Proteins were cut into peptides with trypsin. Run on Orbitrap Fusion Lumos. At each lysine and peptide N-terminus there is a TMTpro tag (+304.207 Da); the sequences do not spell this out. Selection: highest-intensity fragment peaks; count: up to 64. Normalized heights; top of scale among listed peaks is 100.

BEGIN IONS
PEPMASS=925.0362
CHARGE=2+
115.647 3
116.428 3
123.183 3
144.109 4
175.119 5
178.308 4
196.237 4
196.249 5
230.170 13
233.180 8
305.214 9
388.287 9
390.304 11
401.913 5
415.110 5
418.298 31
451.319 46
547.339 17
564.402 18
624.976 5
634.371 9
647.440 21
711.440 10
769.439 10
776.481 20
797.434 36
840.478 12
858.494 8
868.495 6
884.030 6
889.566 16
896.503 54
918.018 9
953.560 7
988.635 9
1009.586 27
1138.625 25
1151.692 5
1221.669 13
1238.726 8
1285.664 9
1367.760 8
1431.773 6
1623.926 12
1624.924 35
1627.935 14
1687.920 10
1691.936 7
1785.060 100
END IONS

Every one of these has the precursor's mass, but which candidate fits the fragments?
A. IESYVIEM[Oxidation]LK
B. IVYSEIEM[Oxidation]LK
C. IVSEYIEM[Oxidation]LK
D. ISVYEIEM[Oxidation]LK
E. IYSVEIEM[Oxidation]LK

The answer is A.

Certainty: very high
Ions assigned:
mz,ion
305.214,whole tag
390.304,a1
418.298,b1
451.319,y1
547.339,b2
564.402,y2
634.371,b3
647.440,y3-CH4SO
711.440,y3
769.439,a4
776.481,y4-CH4SO
797.434,b4
840.478,y4
889.566,y5-CH4SO
896.503,b5
953.560,y5
988.635,y6-CH4SO
1009.586,b6
1138.625,b7
1151.692,y7-CH4SO
1221.669,b8-CH4SO
1238.726,y8-CH4SO
1285.664,b8
1431.773,y9